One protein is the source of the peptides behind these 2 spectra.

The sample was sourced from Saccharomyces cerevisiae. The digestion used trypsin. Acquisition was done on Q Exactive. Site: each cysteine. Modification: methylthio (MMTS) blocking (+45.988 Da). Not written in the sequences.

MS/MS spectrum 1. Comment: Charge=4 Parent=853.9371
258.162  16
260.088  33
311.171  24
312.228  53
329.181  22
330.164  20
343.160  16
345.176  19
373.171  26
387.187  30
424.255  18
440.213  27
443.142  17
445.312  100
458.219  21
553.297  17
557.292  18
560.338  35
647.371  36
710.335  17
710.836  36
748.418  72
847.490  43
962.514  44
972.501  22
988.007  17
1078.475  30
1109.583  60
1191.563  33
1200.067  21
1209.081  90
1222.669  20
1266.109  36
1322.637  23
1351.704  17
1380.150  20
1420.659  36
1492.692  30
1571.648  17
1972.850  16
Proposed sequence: VIVAGTLDINPDDDYGFKQEIFDVTSN[Deamidated]GLKK
Posterior probability: 98%
Other candidates: n/a
Ion assignments:
258.162  16 <unassigned>
260.088  33 <internal SN[Deamidated]G>
311.171  24 <unassigned>
312.228  53 <b3>
329.181  22 <internal VAGT>
330.164  20 <internal TLD>
343.160  16 <internal DIN>
345.176  19 <unassigned>
373.171  26 <internal SN[Deamidated]GL>
387.187  30 <internal GTLD>
424.255  18 <unassigned>
440.213  27 <internal DINP>
443.142  17 <internal PDDD>
445.312  100 <y4>
458.219  21 <unassigned>
553.297  17 <unassigned>
557.292  18 <unassigned>
560.338  35 <y5>
647.371  36 <y6>
710.335  17 <unassigned>
710.836  36 <unassigned>
748.418  72 <y7>
847.490  43 <y8>
962.514  44 <y9>
972.501  22 <unassigned>
988.007  17 <y17++>
1078.475  30 <unassigned>
1109.583  60 <y10>
1191.563  33 <unassigned>
1200.067  21 <y21-H2O++>
1209.081  90 <y21++>
1222.669  20 <y11>
1266.109  36 <y22++>
1322.637  23 <y23++>
1351.704  17 <y12>
1380.150  20 <y24++>
1420.659  36 <unassigned>
1492.692  30 <unassigned>
1571.648  17 <unassigned>
1972.850  16 <unassigned>

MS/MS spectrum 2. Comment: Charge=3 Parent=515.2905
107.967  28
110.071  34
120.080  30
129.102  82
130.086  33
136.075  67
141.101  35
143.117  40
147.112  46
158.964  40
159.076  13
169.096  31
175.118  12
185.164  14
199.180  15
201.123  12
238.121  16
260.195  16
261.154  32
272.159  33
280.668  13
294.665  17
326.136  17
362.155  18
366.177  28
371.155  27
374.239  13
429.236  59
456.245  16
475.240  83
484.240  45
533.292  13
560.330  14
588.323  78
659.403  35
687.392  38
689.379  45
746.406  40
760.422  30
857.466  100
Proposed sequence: HSHLLVPASDLINK
Posterior probability: 99%
Other candidates: n/a
Ion assignments:
107.967  28 <unassigned>
110.071  34 <immonium H>
120.080  30 <unassigned>
129.102  82 <y1-H2O>
130.086  33 <y1-NH3>
136.075  67 <unassigned>
141.101  35 <internal PA-CO>
143.117  40 <unassigned>
147.112  46 <y1>
158.964  40 <unassigned>
159.076  13 <internal AS>
169.096  31 <internal PA>
175.118  12 <unassigned>
185.164  14 <unassigned>
199.180  15 <unassigned>
201.123  12 <unassigned>
238.121  16 <b4++>
260.195  16 <unassigned>
261.154  32 <y2>
272.159  33 <unassigned>
280.668  13 <unassigned>
294.665  17 <b5++>
326.136  17 <unassigned>
362.155  18 <b3>
366.177  28 <unassigned>
371.155  27 <internal PASD>
374.239  13 <y3>
429.236  59 <y8++>
456.245  16 <internal DLIN>
475.240  83 <b4>
484.240  45 <internal PASDL>
533.292  13 <unassigned>
560.330  14 <a5>
588.323  78 <b5>
659.403  35 <unassigned>
687.392  38 <b6>
689.379  45 <y6>
746.406  40 <unassigned>
760.422  30 <y7>
857.466  100 <y8>

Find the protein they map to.
Fatty acid synthase subunit beta (FAS1, P07149).